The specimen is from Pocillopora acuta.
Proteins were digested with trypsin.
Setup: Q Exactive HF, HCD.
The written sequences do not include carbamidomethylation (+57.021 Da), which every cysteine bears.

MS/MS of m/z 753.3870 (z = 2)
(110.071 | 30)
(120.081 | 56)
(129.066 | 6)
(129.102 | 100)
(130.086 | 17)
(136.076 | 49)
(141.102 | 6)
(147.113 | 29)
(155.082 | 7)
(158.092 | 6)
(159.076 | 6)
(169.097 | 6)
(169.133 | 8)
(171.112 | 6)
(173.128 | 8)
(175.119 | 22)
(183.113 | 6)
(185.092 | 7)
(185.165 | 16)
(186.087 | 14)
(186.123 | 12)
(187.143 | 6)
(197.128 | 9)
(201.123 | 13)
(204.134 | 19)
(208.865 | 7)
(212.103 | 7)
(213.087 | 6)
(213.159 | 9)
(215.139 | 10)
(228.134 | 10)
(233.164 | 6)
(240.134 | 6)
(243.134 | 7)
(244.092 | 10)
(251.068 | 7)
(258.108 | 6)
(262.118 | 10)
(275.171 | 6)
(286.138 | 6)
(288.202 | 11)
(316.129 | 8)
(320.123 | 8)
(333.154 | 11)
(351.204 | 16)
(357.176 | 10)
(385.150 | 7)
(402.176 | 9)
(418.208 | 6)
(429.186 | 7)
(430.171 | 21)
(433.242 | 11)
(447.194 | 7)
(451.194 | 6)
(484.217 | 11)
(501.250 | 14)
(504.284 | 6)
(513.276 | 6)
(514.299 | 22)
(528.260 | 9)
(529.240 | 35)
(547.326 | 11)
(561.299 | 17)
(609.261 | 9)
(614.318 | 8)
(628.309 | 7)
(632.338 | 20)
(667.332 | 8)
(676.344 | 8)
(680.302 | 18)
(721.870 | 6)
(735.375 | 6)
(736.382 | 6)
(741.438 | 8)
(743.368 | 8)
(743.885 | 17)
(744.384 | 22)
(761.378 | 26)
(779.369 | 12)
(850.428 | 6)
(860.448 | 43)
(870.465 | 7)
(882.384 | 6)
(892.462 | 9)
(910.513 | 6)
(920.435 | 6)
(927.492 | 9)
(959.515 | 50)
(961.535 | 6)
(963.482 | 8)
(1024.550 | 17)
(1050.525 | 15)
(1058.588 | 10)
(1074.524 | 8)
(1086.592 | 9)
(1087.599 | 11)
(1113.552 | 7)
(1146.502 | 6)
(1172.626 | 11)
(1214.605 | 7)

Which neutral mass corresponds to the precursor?
Neutral mass: 1504.759 Da; formula: (m/z − 1.00728) × 2.

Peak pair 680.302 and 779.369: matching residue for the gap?
The peaks are 99.067 apart, matching valine (V) with residue mass 99.068.

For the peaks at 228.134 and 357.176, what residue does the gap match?
gap=129.042; residue=glutamate (E); residue mass=129.043

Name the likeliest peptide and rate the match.
LGGEVSALVAGTSCGK, confident

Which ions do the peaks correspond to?
y1+ at 147.11, y2+ at 204.13, y4+ at 451.19, y6+ at 609.26, y7+ at 680.30, y8+ at 779.37, y9+ at 892.46, y10+ at 963.48, y11+ at 1050.53, b2+ at 171.11, b3+ at 228.13, b4+ at 357.18, b7+ at 614.32, y1-H2O+ at 129.10, y1-NH3+ at 130.09, y2-H2O+ at 186.12, prec-H2O++ at 744.38
Probably co-isolated: QGFNVVVEAGAGTGAK [z=2] - b2+ at 186.09, y3+ at 275.17, b3+ at 333.15, y5+ at 433.24, y7+ at 561.30, y8+ at 632.34, y9+ at 761.38, y10+ at 860.45, y11+ at 959.52, y12+ at 1058.59, y13+ at 1172.63